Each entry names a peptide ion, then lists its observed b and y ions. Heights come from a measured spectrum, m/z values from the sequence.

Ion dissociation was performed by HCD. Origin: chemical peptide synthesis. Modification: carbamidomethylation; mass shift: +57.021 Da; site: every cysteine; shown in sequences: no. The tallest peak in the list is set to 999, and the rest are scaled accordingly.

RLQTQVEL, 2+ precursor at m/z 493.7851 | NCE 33
```
132.1019; 460 = y1
261.1445; 40 = y2
270.1924; 50 = b2
314.1823; 50 = b5 2+
363.7165; 10 = b6 2+
398.2510; 200 = b3
499.2987; 160 = b4
627.3573; 999 = b5
726.4257; 500 = b6
855.4683; 390 = b7
```

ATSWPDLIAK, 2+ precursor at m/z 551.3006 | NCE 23
```
147.1128; 20 = y1
173.0921; 190 = b2
218.1499; 40 = y2
260.1241; 20 = b3
328.7025; 30 = y6 2+
331.2340; 20 = y3
421.7422; 80 = y7 2+
444.3181; 20 = y4
446.2034; 50 = b4
465.2582; 80 = y8 2+
515.7820; 50 = y9 2+
559.3450; 20 = y5
656.3978; 999 = y6
842.4771; 180 = y7
929.5091; 430 = y8
```

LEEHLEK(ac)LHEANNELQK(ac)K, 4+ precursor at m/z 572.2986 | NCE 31
```
147.1128; 150 = y1
243.1339; 120 = b2
279.6841; 70 = y4 2+
317.2183; 490 = y2
372.1765; 30 = b3
434.2226; 20 = b10 3+
445.2769; 569 = y3
495.9159; 70 = b12 3+
509.2354; 140 = b4
533.9302; 40 = b13 3+
558.3610; 879 = y4
586.3090; 160 = b9 2+
622.3195; 200 = b5
650.8303; 300 = b10 2+
686.3488; 360 = b11 2+
687.4036; 110 = y5
714.0272; 30 = b17 3+
743.3702; 839 = b12 2+
751.3621; 80 = b6
800.3917; 999 = b13 2+
864.9130; 460 = b14 2+
921.4677; 140 = b7
1034.5516; 120 = b8
1171.6106; 30 = b9
```

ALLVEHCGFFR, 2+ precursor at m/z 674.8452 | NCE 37
```
175.1190; 250 = y1
185.1284; 879 = b2
298.2125; 400 = b3
322.1874; 80 = y2
397.2809; 40 = b4
412.1870; 380 = y6 2+
476.7083; 40 = y7 2+
526.2772; 280 = y4
582.7845; 100 = y9 2+
686.3079; 599 = y5
823.3668; 829 = y6
952.4094; 999 = y7
1051.4778; 699 = y8
1164.5619; 340 = y9
```

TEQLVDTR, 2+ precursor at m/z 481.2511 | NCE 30
```
175.1190; 70 = y1
231.0975; 400 = b2
245.6346; 40 = y4 2+
276.1666; 999 = y2
359.1561; 220 = b3
366.2060; 10 = y6 2+
391.1936; 290 = y3
472.2402; 80 = b4
490.2620; 390 = y4
603.3461; 519 = y5
731.4046; 719 = y6
860.4472; 40 = y7
```

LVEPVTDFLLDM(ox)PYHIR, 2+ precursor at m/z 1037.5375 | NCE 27
```
175.1190; 100 = y1
213.1598; 290 = b2
288.2030; 90 = y2
342.2024; 110 = b3
425.2619; 90 = y3
439.2551; 40 = b4
538.3235; 50 = b5
588.3253; 20 = y4
639.3712; 40 = b6
660.8421; 20 = y10 2+
685.3780; 270 = y5
718.3556; 20 = y11 2+
754.3981; 50 = b7
768.8794; 100 = y12 2+
818.4136; 30 = y13 2+
832.4134; 260 = y6
866.9400; 999 = y14 2+
901.4666; 120 = b8
931.4613; 260 = y15 2+
947.4404; 230 = y7
980.9955; 30 = y16 2+
1014.5506; 70 = b9
1060.5244; 250 = y8
1127.6346; 30 = b10
1173.6085; 170 = y9
1242.6616; 40 = b11
1320.6769; 130 = y10
1389.6970; 20 = b12
1435.7039; 100 = y11
1536.7516; 160 = y12
1635.8199; 20 = y13
1732.8727; 120 = y14
1786.8721; 10 = b15
1861.9153; 10 = y15
1899.9561; 10 = b16
```

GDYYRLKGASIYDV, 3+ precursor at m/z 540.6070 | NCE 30
```
118.0863; 639 = y1
173.0557; 60 = b2
233.1132; 709 = y2
336.1190; 80 = b3
396.1765; 40 = y3
477.2456; 20 = b8 2+
512.7642; 70 = b9 2+
556.2802; 130 = b10 2+
612.8222; 300 = b11 2+
655.2834; 120 = b5
694.3539; 80 = b12 2+
751.8674; 999 = b13 2+
768.3675; 100 = b6
896.4625; 190 = b7
953.4839; 40 = b8
1024.5210; 90 = b9
1111.5531; 30 = b10
```

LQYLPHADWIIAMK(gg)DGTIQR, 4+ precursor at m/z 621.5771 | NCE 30
```
175.1190; 170 = y1
242.1499; 689 = b2
303.1775; 170 = y2
376.7081; 40 = b6 2+
405.2133; 130 = b3
416.2616; 140 = y3
466.2514; 280 = y7 2+
517.3093; 110 = y4
531.7717; 519 = y8 2+
562.7798; 180 = b9 2+
567.2902; 340 = y9 2+
574.3307; 629 = y5
619.3218; 160 = b10 2+
623.6527; 50 = y15 3+
623.8323; 220 = y10 2+
637.3258; 60 = b15 3+
656.0036; 500 = y16 3+
656.3330; 480 = b16 3+
675.8639; 50 = b11 2+
680.3743; 40 = y11 2+
689.3577; 999 = y6
693.6983; 40 = y17 3+
711.3824; 50 = b12 2+
748.0527; 260 = y18 3+
790.7390; 70 = y19 3+
823.4461; 60 = b7
866.4460; 60 = y14 2+
931.4955; 400 = y7
934.9754; 70 = y15 2+
955.4851; 40 = b15 2+
983.5018; 310 = y16 2+
983.9958; 310 = b16 2+
1062.5360; 240 = y8
1124.5524; 110 = b9
1133.5731; 340 = y9
1237.6365; 100 = b10
1246.6572; 100 = y10
```

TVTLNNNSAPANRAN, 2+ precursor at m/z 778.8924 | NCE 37
```
133.0608; 10 = y1
201.1234; 410 = b2
302.1711; 280 = b3
360.1990; 60 = y3
415.2551; 20 = b4
474.2419; 70 = y4
529.2980; 10 = b5
545.2791; 50 = y5
642.3318; 999 = y6
643.3409; 170 = b6
713.3689; 300 = y7
800.4009; 290 = y8
914.4438; 190 = y9
915.4531; 40 = b9
1028.4868; 220 = y10
1142.5297; 260 = y11
1255.6138; 70 = y12
1356.6615; 70 = y13
```

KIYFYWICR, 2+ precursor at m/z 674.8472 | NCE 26
```
175.1190; 40 = y1
242.1863; 130 = b2
335.1496; 60 = y2
405.2496; 90 = b3
448.2337; 80 = y3
552.3181; 60 = b4
554.2577; 10 = y7 2+
634.3130; 230 = y4
715.3813; 70 = b5
797.3763; 290 = y5
901.4607; 40 = b6
944.4447; 360 = y6
1014.5447; 40 = b7
1107.5081; 999 = y7
1220.5922; 290 = y8
```

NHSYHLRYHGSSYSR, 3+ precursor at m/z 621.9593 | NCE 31
```
175.1190; 68 = y1
252.1091; 397 = b2
339.1411; 55 = b3
397.1830; 27 = y7 2+
556.7653; 68 = y9 2+
599.2784; 41 = y5
604.7891; 41 = b9 2+
613.3073; 205 = y10 2+
639.2634; 14 = b5
656.2998; 96 = y6
681.8367; 178 = y11 2+
763.3684; 329 = y12 2+
793.3588; 55 = y7
806.8844; 999 = y13 2+
875.4139; 27 = y14 2+
956.4221; 55 = y8
1112.5232; 27 = y9
```

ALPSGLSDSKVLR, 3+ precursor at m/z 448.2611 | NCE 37
```
175.1190; 539 = y1
185.1284; 250 = b2
258.1868; 70 = y4 2+
288.2030; 350 = y2
301.7029; 380 = y5 2+
359.2163; 80 = y6 2+
387.2714; 999 = y3
402.7323; 390 = y7 2+
459.2744; 160 = y8 2+
487.7851; 250 = y9 2+
515.3664; 220 = y4
531.3011; 390 = y10 2+
579.8275; 80 = y11 2+
602.3984; 819 = y5
717.4254; 360 = y6
804.4574; 999 = y7
917.5414; 100 = y8
974.5629; 280 = y9
1061.5950; 390 = y10
```

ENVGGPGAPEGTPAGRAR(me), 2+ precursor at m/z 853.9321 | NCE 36
```
189.1346; 759 = y1
244.0928; 969 = b2
513.2780; 589 = y10 2+
548.7965; 220 = y11 2+
625.8336; 889 = y13 2+
641.3842; 240 = y6
654.3444; 679 = y14 2+
682.8551; 999 = y15 2+
732.3893; 539 = y16 2+
789.4108; 739 = y17 2+
799.4533; 509 = y8
1025.5487; 829 = y10
1364.7029; 150 = y15
```

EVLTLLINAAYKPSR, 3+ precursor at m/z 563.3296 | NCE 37
```
175.1190; 110 = y1
229.1183; 490 = b2
262.1510; 20 = y2
325.6847; 30 = y5 2+
359.2037; 619 = y3
361.2032; 80 = y6 2+
396.7218; 150 = y7 2+
443.2500; 30 = b4
453.7432; 440 = y8 2+
487.2987; 300 = y4
510.2853; 410 = y9 2+
556.3341; 10 = b5
566.8273; 350 = y10 2+
623.3693; 140 = y11 2+
650.3621; 509 = y5
665.3925; 10 = b12 2+
673.8932; 60 = y12 2+
721.3992; 559 = y6
730.4352; 20 = y13 2+
792.4363; 420 = y7
906.4792; 999 = y8
1019.5632; 440 = y9
1132.6473; 180 = y10
1245.7313; 40 = y11
```